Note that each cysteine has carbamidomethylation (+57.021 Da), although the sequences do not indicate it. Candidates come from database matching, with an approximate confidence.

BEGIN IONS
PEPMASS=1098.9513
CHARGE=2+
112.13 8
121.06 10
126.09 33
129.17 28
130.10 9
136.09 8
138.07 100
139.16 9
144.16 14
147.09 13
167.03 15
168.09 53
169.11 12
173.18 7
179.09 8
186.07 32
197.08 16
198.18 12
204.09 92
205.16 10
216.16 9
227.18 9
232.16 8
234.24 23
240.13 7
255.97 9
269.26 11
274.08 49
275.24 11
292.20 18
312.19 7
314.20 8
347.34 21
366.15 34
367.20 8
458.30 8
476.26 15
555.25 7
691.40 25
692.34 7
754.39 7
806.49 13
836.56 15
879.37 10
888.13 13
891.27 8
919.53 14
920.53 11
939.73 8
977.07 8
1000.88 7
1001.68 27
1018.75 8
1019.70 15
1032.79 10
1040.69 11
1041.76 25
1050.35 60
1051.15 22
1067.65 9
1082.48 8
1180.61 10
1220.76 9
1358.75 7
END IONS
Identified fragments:
| m/z | ion |
|---|---|
| 147.09 | y1 +K |
| 234.24 | y2 +S |
| 347.34 | y3 +L |
| 476.26 | y4 +E |
| 691.40 | y6 +SQ |
| 806.49 | y7 +D |
| 919.53 | y8 +I |
| 1018.75 | y9 +V |
| 1220.76 | y11 +SD |
| 186.07 | b2 +AN |
| 129.17 | y1-H2O |
| 216.16 | y2-H2O |
| 458.30 | y4-H2O |
| 168.09 | b2-H2O |
| 879.37 | b8-H3PO4 |
| 1180.61 | b11-H3PO4 |
| 977.07 | b18-H3PO4^2+ or b8 |
| 1050.35 | prec-H3PO4^2+ |
| 692.34 | y6 M+1 |
Peptide candidates:
* ANDES(ph)NEHSDVIDSQELSK | 0.65
* ANDESNEHS(ph)DVIDSQELSK | 0.35

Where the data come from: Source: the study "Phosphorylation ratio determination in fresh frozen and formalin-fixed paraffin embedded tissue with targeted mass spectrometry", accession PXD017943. The sample analysed here came from Homo sapiens. The sample: material: fresh frozen brain tissue; clinical group: normal brain. Spectrometer: Orbitrap Fusion Lumos. Low-resolution MS/MS; allow 0.5 m/z on fragment masses.